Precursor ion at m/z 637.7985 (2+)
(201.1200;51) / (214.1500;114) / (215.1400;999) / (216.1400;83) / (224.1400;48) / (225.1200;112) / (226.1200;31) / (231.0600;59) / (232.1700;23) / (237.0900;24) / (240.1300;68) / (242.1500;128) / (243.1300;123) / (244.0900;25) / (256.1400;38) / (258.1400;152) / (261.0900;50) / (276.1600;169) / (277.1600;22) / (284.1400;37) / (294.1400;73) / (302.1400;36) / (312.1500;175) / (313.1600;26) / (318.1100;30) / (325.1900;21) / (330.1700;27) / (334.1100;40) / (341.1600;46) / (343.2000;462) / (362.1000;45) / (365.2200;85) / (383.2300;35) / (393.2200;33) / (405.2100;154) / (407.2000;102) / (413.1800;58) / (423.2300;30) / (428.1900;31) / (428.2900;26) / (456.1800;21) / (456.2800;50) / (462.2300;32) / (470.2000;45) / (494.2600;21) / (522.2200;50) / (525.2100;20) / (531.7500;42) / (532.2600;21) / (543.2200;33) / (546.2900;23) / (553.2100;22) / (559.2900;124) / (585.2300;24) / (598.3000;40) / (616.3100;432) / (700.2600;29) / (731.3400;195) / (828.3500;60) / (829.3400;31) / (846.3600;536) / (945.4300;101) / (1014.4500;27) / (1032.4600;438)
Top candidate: EISVDDGPWEK - 99%
Modifications: none | Molecular formula: C56H83N13O21 | Explained intensity: 64% | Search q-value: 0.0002 | Protein match: NAD kinase 2, mitochondrial (Nadk2, Q1HCL7) | Position in protein: 275-285 | Neutral mass: 1273.582 Da | Termini: one end was not made by the enzyme | Residues the ladder does not order: E1-I2, E10-K11
Identified fragments:
(201.1200;51) unassigned / (214.1500;114) unassigned / (215.1400;999) a2 / (216.1400;83) unassigned / (224.1400;48) unassigned / (225.1200;112) b2-18 / (226.1200;31) unassigned / (231.0600;59) int DD / (232.1700;23) unassigned / (237.0900;24) unassigned / (240.1300;68) unassigned / (242.1500;128) unassigned / (243.1300;123) b2 / (244.0900;25) unassigned / (256.1400;38) unassigned / (258.1400;152) y2-18 / (261.0900;50) unassigned / (276.1600;169) y2 / (277.1600;22) unassigned / (284.1400;37) int PW / (294.1400;73) unassigned / (302.1400;36) unassigned / (312.1500;175) b3-18 / (313.1600;26) unassigned / (318.1100;30) unassigned / (325.1900;21) unassigned / (330.1700;27) b3 / (334.1100;40) unassigned / (341.1600;46) int GPW / (343.2000;462) unassigned / (362.1000;45) unassigned / (365.2200;85) unassigned / (383.2300;35) unassigned / (393.2200;33) unassigned / (405.2100;154) unassigned / (407.2000;102) unassigned / (413.1800;58) int PWE / (423.2300;30) unassigned / (428.1900;31) unassigned / (428.2900;26) unassigned / (456.1800;21) unassigned / (456.2800;50) unassigned / (462.2300;32) y3 / (470.2000;45) int GPWE / (494.2600;21) unassigned / (522.2200;50) unassigned / (525.2100;20) unassigned / (531.7500;42) unassigned / (532.2600;21) unassigned / (543.2200;33) unassigned / (546.2900;23) unassigned / (553.2100;22) unassigned / (559.2900;124) y4 / (585.2300;24) unassigned / (598.3000;40) y5-18 / (616.3100;432) y5 / (700.2600;29) unassigned / (731.3400;195) y6 / (828.3500;60) y7-18 / (829.3400;31) y7-17 / (846.3600;536) y7 / (945.4300;101) y8 / (1014.4500;27) y9-18 / (1032.4600;438) y9

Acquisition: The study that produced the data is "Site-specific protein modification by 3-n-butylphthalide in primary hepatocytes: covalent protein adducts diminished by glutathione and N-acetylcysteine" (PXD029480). In terms of species, the sample is from Rattus norvegicus. Digestion of the proteins employed trypsin. The instrument in this experiment was Q Exactive HF-X.